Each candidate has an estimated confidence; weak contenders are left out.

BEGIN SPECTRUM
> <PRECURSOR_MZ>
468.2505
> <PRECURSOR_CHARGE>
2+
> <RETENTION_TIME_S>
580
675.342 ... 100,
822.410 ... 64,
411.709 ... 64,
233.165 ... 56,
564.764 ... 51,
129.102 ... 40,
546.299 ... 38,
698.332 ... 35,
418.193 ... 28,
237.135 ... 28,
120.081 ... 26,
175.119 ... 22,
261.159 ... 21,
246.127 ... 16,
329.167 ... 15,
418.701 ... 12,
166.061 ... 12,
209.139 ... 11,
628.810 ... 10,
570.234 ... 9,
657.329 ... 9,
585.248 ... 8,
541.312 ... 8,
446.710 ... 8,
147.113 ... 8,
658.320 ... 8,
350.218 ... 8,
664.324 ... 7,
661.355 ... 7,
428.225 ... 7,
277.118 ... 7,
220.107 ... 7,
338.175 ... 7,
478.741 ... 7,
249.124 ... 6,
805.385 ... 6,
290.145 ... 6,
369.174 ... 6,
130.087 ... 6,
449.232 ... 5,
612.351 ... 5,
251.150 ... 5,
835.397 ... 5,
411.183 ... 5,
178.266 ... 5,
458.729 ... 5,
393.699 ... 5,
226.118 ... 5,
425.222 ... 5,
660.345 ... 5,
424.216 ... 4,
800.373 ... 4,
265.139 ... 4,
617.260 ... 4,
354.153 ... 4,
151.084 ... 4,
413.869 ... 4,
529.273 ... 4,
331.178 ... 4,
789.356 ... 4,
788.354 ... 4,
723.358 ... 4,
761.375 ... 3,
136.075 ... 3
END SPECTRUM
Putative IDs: {"IFEQKDR": "probable"}
Modified residues: none
Molecular formula: C41H66N12O13
Calculated monoisotopic mass: 934.4872 Da
Mass error: -0.8 ppm
Explained intensity: 52%
Order taken from the database: Q4-K5
Ion assignments:
imm F	120.081
y1	175.119
a2	233.165
int FE-CO	249.124
b2	261.159
y4-NH3²⁺	265.139
int FE	277.118
y2	290.145
y5-H2O²⁺	329.167
y5²⁺	338.175
y6²⁺	411.709
y4-NH3	529.273
y4	546.299
y5-H2O	657.329
y5-NH3	658.320
y5	675.342
b6	761.375
y6-NH3	805.385
y6	822.410

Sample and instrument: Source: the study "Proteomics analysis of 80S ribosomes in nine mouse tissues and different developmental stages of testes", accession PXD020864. The sample was sourced from Mus musculus. Sample details: material: liver; time: adult; extract: 80S ribosome (monosome) proteins. The digestion used trypsin. Instrument and fragmentation method: Orbitrap Fusion Lumos, HCD.